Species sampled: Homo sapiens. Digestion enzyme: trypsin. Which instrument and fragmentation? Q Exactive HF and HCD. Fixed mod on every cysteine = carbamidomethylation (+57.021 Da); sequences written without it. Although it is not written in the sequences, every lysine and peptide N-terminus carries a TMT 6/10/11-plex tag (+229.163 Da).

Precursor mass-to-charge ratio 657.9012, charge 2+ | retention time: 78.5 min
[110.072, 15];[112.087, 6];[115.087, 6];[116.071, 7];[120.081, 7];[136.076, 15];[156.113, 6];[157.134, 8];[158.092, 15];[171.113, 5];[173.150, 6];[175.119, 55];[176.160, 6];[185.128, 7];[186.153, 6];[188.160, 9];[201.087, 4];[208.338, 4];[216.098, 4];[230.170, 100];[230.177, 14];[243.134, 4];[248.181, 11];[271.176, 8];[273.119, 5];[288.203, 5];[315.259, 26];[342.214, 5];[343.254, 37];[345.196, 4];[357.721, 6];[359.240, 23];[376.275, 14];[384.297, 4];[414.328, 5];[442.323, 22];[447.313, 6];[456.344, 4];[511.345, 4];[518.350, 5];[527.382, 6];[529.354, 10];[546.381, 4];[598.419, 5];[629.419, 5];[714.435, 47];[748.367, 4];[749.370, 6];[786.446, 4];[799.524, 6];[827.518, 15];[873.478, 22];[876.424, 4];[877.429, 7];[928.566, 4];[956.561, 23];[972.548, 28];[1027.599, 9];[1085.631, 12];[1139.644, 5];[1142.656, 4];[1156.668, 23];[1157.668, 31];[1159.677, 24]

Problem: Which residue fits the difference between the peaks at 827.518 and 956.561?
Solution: Spacing 129.043 -> glutamate (E), residue mass 129.043.

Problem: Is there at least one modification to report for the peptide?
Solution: Modifications to report: none.

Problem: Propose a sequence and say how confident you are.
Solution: LVSQGLEALR
Est. probability: 0.99
Alternatives: -

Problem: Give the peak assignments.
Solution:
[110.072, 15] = ?;[112.087, 6] = R-17 immonium;[115.087, 6] = ?;[116.071, 7] = ?;[120.081, 7] = ?;[136.076, 15] = ?;[156.113, 6] = ?;[157.134, 8] = internal AL-28;[158.092, 15] = y1-17;[171.113, 5] = internal GL;[173.150, 6] = ?;[175.119, 55] = y1;[176.160, 6] = ?;[185.128, 7] = internal AL;[186.153, 6] = ?;[188.160, 9] = ?;[201.087, 4] = internal EA;[208.338, 4] = ?;[216.098, 4] = internal SQ;[230.170, 100] = intact tag;[230.177, 14] = ?;[243.134, 4] = internal LE;[248.181, 11] = ?;[271.176, 8] = y2-17;[273.119, 5] = internal SQG;[288.203, 5] = y2;[315.259, 26] = a1;[342.214, 5] = y3-17;[343.254, 37] = b1;[345.196, 4] = ?;[357.721, 6] = ?;[359.240, 23] = y3;[376.275, 14] = ?;[384.297, 4] = ?;[414.328, 5] = a2;[442.323, 22] = b2;[447.313, 6] = ?;[456.344, 4] = ?;[511.345, 4] = b3-18;[518.350, 5] = ?;[527.382, 6] = ?;[529.354, 10] = b3;[546.381, 4] = ?;[598.419, 5] = ?;[629.419, 5] = ?;[714.435, 47] = b5;[748.367, 4] = ?;[749.370, 6] = ?;[786.446, 4] = y7;[799.524, 6] = a6;[827.518, 15] = b6;[873.478, 22] = y8;[876.424, 4] = ?;[877.429, 7] = ?;[928.566, 4] = a7;[956.561, 23] = b7;[972.548, 28] = y9;[1027.599, 9] = b8;[1085.631, 12] = ?;[1139.644, 5] = ?;[1142.656, 4] = ?;[1156.668, 23] = ?;[1157.668, 31] = ?;[1159.677, 24] = ?

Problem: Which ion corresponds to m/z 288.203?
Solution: m/z 288.203 represents y2, namely the last 2 residues (LR), charge 1+.

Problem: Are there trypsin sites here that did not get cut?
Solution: No site was missed.

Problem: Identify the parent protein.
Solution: Kinesin light chain 4 (KLC4, Q9NSK0), residues 28 to 37.